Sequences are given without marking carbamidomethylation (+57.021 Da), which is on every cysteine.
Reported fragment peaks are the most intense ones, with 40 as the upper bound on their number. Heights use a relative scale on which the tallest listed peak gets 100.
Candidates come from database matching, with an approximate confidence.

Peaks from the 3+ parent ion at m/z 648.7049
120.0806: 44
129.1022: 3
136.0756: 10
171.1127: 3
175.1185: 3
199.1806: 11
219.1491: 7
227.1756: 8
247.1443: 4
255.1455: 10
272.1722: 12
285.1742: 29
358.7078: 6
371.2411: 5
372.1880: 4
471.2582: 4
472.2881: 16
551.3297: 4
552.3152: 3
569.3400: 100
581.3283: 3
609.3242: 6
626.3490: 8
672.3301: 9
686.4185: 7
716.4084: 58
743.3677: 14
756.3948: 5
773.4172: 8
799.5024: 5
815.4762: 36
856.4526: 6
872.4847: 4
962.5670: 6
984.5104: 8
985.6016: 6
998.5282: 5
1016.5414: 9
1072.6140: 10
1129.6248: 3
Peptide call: LLENGVFVSGIVFPTVPR (99%)
Calculated mass: 1943.0880 Da
Precursor error: +2.5 ppm
Residues whose order the peaks leave open: E3-V6, S9-G10
Labelled peaks:
120.08  Imm-F
171.11  internal GI
175.12  y1
199.18  a2
219.15  internal VF-CO
227.18  b2
247.14  internal VF
255.15  y2-NH3
272.17  y2
285.17  y5²⁺
358.71  y6²⁺
371.24  y3
472.29  y4
551.33  y5-H2O
552.32  y5-NH3
569.34  y5
609.32  b6-NH3
626.35  b6
716.41  y6
756.39  b7-NH3
773.42  b7
815.48  y7
872.48  b8
998.53  b10-H2O
1016.54  b10
1072.61  y10
1129.62  b11
Further peaks fit a co-eluting peptide: RGDTLEALQYLANLAVAK (3+), giving b6 672.33, y7 686.42, b7 743.37, y8 799.50, b8 856.45, y9 962.57, b9 984.51

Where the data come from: The digesting enzyme was trypsin. Fragmentation was carried out by HCD, with Orbitrap Exploris 480 as the instrument.